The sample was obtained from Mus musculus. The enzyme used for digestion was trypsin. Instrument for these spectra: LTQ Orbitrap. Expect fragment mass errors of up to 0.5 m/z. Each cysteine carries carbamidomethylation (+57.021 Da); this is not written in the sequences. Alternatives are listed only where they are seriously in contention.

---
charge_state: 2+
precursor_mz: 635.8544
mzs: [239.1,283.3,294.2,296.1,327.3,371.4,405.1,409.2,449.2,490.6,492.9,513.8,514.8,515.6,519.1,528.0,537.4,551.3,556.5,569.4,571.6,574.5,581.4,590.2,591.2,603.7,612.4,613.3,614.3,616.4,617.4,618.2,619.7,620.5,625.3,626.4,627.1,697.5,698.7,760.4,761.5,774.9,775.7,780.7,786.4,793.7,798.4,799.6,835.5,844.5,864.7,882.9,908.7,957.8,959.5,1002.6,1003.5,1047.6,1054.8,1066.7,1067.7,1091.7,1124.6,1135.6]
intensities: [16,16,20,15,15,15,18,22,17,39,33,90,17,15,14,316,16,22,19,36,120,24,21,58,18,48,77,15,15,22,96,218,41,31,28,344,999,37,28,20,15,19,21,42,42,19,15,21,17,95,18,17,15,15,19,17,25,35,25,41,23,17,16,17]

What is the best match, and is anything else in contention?
ESPIFKQFFK, high, 99%

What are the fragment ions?
b4-H2O = 409.2, y8^2+ = 528.0, y4-H2O = 551.3, y4 = 569.4, y9^2+ = 571.6, b5 = 574.5, parent-H2O^2+ = 627.1, y5 = 697.5, y6 = 844.5, y8 = 1054.8

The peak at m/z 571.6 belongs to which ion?
m/z 571.6 is labelled y9^2+, which refers to the last 9 residues (SPIFKQFFK), charge 2+.